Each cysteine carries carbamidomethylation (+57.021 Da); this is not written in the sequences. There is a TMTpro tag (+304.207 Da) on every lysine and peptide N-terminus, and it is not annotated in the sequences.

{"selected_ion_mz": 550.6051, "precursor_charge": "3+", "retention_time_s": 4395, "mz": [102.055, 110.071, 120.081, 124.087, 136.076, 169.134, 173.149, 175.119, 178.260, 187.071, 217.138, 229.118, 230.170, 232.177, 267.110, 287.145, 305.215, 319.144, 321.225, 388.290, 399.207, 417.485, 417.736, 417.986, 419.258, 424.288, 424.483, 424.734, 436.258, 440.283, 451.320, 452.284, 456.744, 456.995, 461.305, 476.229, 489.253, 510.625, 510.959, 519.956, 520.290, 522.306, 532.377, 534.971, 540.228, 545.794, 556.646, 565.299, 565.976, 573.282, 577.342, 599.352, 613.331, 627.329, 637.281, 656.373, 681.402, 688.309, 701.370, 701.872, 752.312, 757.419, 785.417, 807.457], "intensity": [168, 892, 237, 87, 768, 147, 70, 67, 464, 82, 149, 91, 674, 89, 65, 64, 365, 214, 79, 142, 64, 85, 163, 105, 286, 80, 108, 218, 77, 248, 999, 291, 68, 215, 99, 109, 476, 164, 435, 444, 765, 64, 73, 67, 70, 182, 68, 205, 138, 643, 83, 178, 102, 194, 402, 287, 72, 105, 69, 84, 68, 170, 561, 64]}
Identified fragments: imm. E 102.055; imm. F 120.081; y1 175.119; y5-CH4SO++ 287.145; intact tag 305.215; y5++ 319.144; a1 424.288; b1 452.284; y4-CH4SO 476.229; y4 540.228; y5-CH4SO 573.282; b2 599.352; y5 637.281; b3 656.373; y6-CH4SO 688.309; y6 752.312; a4 757.419; b4 785.417
Top hit: FFGEIDPSMM(+15.99)R
Confidence in the match: uncertain, 60%
Not ruled out: FFGEIDPSM(+15.99)MR (uncertain, 40%)
Protein: Voltage-dependent calcium channel subunit alpha-2/delta-1 (Cacna2d1, O08532); Location: 874-884; Organism: Mus musculus; Measured neutral mass: 1648.793 Da

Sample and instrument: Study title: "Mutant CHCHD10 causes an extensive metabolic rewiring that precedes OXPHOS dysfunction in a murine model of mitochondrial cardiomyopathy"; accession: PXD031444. The analysed material came from Mus musculus. The sample: material: heart. The enzyme used for digestion was trypsin. MS2 spectra: HCD, acquired on Orbitrap Fusion Lumos.